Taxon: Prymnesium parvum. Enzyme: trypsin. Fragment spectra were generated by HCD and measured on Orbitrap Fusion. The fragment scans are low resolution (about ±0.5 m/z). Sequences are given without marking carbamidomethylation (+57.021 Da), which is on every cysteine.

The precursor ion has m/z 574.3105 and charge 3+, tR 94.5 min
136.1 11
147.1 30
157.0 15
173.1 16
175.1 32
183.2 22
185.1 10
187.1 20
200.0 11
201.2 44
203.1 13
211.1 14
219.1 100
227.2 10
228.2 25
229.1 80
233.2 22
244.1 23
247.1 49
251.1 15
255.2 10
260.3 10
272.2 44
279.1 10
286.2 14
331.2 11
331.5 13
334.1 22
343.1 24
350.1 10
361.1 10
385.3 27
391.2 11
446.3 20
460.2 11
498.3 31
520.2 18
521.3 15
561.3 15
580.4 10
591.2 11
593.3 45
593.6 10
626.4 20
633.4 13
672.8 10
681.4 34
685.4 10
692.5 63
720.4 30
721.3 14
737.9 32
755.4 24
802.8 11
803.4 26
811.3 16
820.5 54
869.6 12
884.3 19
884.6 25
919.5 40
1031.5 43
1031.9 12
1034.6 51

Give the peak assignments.
y1 +R 175.1
y2 +P 272.2
y3 +L 385.3
y4 +L 498.3
y5 +Q 626.4
y6 +E 755.4
y8 +FE 1031.5
y9²⁺ +K 580.4
y11²⁺ +SD 681.4
y12²⁺ +I 737.9
y13²⁺ +F 811.3
b2 +VF 247.1
b2-H2O 229.1
a2 219.1

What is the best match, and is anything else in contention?
VFISDKFEEQLLPR
Conf.: near certain, 99%

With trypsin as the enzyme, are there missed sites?
It contains 1, located after K6.